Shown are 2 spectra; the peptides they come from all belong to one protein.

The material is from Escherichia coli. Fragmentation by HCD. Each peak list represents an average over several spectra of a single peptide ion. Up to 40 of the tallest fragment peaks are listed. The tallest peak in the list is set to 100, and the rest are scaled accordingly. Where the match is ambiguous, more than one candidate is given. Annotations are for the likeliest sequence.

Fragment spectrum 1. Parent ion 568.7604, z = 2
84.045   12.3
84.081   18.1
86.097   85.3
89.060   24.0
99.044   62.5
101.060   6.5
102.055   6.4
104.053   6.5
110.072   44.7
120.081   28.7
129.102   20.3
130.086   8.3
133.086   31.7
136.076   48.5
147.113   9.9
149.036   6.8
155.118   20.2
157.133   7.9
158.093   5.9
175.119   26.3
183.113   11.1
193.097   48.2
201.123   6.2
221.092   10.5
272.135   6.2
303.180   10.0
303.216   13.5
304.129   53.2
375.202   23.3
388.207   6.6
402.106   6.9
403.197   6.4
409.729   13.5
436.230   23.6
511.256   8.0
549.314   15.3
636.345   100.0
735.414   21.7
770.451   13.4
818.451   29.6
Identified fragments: 175.119 (y1), 436.230 (y3), 549.314 (y4), 636.345 (y5), 735.414 (y6), 221.092 (b2), 402.106 (b3), 158.093 (y1-NH3), 272.135 (y2-NH3), 818.451 (y7-H3PO4), 409.729 (y7-H3PO4++), 304.129 (b3-H3PO4), 403.197 (b4-H3PO4), 193.097 (a2), 183.113 (internal SI-H2O), 201.123 (internal SI), 375.202 (internal IFN), 86.097 (imm. L/I), 120.081 (imm. F), 136.076 (imm. Y)
Likeliest peptide: GYT[Phospho]VSIFNR - 0.99

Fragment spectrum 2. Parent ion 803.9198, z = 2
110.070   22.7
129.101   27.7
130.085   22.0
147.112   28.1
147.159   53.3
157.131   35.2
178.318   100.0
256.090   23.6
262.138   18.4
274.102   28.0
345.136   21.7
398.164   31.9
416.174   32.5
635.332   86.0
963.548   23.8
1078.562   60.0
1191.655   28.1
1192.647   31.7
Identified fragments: 147.112 (y1), 262.138 (y2), 635.332 (y5), 963.548 (y8), 1078.562 (y9), 1191.655 (y10), 274.102 (b3), 345.136 (b4), 416.174 (b5), 129.101 (y1-H2O), 130.085 (y1-NH3), 256.090 (b3-H2O), 398.164 (b5-H2O), 1192.647 (y10 M+1)
Likeliest peptide: GTDAAIDSLKPYLDK - 0.99

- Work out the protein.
  6-phosphogluconate dehydrogenase, decarboxylating (gnd, P00350).

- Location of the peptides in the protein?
  GYTVSIFNR (26-34), GTDAAIDSLKPYLDK (79-93).

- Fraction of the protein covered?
  The coverage comes to 24 of 468 residues, or 5%.